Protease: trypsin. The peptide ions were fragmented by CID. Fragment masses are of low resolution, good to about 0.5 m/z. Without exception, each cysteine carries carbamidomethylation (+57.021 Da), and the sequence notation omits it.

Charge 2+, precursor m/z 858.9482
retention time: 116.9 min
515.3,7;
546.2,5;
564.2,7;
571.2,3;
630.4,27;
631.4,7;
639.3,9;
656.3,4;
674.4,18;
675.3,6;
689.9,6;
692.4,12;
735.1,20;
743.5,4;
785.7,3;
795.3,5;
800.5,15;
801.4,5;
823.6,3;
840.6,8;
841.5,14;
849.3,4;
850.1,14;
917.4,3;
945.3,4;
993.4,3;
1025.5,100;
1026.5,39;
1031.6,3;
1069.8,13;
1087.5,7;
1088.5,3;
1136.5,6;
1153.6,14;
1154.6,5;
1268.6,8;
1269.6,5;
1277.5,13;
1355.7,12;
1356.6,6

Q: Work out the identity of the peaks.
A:
515.3 → y4
546.2 → b5-H2O
564.2 → b5
630.4 → y5
631.4 → y5 isotope
674.4 → b6-H2O
692.4 → b6
735.1 → y13++
743.5 → y6
800.5 → y7
801.4 → y7 isotope
850.1 → precursor-H2O++
917.4 → b8
1025.5 → y9
1026.5 → y9 isotope
1087.5 → b10
1088.5 → b10 isotope
1136.5 → y10-NH3
1153.6 → y10
1154.6 → y10 isotope
1268.6 → y11
1269.6 → y11 isotope
1355.7 → y12
1356.6 → y12 isotope

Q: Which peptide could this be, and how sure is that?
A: FTISDQPQGIDNLLR [99%]

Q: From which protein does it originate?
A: Cullin-associated NEDD8-dissociated protein 1 (CGI_10008933, K1PK85), residues 994 to 1008 (shared; other genes: 2).

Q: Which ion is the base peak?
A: It is y9 at m/z 1025.5: the last 9 residues (PQGIDNLLR), charge 1+.